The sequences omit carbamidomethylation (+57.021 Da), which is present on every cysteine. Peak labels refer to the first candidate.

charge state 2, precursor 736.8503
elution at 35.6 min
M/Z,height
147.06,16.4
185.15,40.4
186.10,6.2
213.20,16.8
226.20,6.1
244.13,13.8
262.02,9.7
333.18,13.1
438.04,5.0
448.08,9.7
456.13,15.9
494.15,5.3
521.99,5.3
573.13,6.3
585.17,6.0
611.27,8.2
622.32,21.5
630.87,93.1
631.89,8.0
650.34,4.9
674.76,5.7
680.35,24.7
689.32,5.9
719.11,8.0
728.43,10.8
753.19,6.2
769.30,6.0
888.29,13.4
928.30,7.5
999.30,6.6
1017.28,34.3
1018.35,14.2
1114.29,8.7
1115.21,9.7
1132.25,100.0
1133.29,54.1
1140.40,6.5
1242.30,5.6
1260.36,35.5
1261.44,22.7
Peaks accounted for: y1 (147.06), y2 (262.02), y3 (333.18), y4 (448.08), y5 (611.27), y7 (888.29), y8 (1017.28), y9 (1132.25), y10 (1260.36), y10++ (630.87), y11++ (680.35), b2 (213.20), b4 (456.13), b5 (585.17), b9 (1140.40), y2-H2O (244.13), y8-H2O (999.30), y9-H2O (1114.29), y9-NH3 (1115.21), y10-H2O (1242.30), b4-H2O (438.04), a2 (185.15), y8 13C (1018.35), y9 13C (1133.29), y10 13C (1261.44)
Possible sequences:
- LVKN[Deamidated]ENYYDADK | 99%
Elemental formula: C65H97N15O24; Calculated monoisotopic mass: 1471.6831 Da; Precursor mass error: +2.0 ppm; Bonds covered: 10 of 11; Protein's organism: Filifactor alocis

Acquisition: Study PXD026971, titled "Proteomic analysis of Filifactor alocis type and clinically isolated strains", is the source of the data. The sample was obtained from Filifactor alocis. The sample: material: cells; medium: fastidious anaerobe agar; time: 3 days; extract: tryptic digest (PreOmics iST). The digestion used trypsin. Instrument and fragmentation method: Orbitrap Fusion, HCD. MS2 resolution: low (0.5 m/z tolerance).